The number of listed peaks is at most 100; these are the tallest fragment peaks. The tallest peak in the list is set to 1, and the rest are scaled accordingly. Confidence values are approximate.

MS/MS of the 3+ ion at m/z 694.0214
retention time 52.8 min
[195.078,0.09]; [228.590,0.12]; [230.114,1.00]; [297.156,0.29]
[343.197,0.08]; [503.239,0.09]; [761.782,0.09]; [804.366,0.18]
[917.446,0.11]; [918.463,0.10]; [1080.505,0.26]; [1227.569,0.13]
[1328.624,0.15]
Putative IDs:
#1 TQILPAQTFYLAEEYHR (probable, 90%)
Calculated mass: 2079.0425 Da
Backbone bonds with an ion: 7 of 16
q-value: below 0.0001
Source protein: Peptide methionine sulfoxide reductase MsrA 2 (msrA2, Q9A9E9)
Measured neutral mass: 2079.042 Da
Peak assignments:
y6: 804.366
y7: 917.446
y8: 1080.505
y9: 1227.569
y10: 1328.624
b2: 230.114
b3: 343.197
internal-PAQ: 297.156

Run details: Taxonomy: Caulobacter vibrioides. Cleaved with trypsin. MS2 spectra: HCD, acquired on Q Exactive Plus.